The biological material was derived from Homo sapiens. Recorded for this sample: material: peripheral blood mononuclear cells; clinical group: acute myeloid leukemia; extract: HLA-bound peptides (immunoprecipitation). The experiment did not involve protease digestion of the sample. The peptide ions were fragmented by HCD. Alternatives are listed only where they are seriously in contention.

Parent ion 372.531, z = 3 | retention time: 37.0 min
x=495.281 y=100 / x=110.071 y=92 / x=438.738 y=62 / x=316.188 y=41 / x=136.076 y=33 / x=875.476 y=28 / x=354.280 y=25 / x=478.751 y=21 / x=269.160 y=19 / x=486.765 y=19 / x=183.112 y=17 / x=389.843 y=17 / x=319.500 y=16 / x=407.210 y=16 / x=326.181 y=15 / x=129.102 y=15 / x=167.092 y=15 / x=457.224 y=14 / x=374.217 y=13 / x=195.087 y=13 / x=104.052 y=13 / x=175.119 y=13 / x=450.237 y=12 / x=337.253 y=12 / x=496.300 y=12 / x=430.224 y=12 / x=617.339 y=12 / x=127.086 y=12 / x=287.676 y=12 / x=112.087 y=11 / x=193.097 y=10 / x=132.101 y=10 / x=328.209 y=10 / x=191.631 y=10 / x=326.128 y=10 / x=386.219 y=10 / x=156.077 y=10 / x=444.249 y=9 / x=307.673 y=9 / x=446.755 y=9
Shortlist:
- GPRKGYMGHL	confident
Modified residues: none; Monoisotopic mass: 1114.5706 Da; Intensity explained: 30%; Bonds covered: 5 of 9; Source protein: Serine/threonine-protein phosphatase 6 regulatory subunit 1 (PPP6R1, Q9UPN7); Position in protein: 458-467; Protein's organism: Homo sapiens
Annotated peaks:
m/z 110.07: imm(H)
m/z 136.08: imm(Y)
m/z 269.16: y2
m/z 326.18: y3
m/z 457.22: y4
m/z 104.05: imm(M)
m/z 496.30: b5
m/z 127.09: a2
m/z 112.09: imm(R-NH3)
m/z 132.10: y1
m/z 326.13: internal MGH